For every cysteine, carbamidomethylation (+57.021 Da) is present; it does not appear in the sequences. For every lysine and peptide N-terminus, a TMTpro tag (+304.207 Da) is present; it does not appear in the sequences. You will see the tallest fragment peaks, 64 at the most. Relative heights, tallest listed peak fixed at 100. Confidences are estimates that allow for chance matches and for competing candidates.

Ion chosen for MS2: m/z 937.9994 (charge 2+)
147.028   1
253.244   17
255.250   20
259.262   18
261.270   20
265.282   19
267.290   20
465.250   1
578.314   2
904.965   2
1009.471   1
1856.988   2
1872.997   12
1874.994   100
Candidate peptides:
* CIMGQDGTSLGK | low
Fragment assignments:
b1+ 465.250
b6+ 1009.471
precursor+ 1874.994

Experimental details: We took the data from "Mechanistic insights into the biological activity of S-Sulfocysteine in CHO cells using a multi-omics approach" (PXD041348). The sample was sourced from Cricetulus griseus. Conditions of this sample: run type: fraction series; strain: CHO-K1 GS; material: cells; extract: tryptic peptides, high pH reversed-phase fraction; fraction: fraction 3. Protease: trypsin. The instrument in this experiment was timsTOF Pro.